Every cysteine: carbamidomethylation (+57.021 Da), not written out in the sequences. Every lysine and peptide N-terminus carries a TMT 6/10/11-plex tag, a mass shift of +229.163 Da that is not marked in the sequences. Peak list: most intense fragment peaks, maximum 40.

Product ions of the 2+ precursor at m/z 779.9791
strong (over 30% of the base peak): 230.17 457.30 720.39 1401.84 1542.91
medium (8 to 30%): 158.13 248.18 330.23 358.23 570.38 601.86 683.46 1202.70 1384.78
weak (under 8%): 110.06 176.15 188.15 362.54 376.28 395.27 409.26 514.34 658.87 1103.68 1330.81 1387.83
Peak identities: y1 +K at 376.28, y4 +PCS at 720.39, b1 +Q at 358.23, b2 +V at 457.30, b3 +L at 570.38, b4 +I at 683.46, a1 at 330.23, whole tag at 230.17
Putative peptide: QVLIRPCSK
Estimated confidence: confident
Not ruled out: n/a
Modified residues: only the fixed ones; Calculated monoisotopic mass: 1557.9431 Da; Error: +0.4 ppm; Explained intensity: 47%; Precursor neutral mass: 1557.944 Da

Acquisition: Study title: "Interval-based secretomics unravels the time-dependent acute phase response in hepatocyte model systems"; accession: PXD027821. The biological source of the sample is Homo sapiens. The sample: material: secretome (cell culture supernatant). The digestion used trypsin. Mass spectrometer: Q Exactive.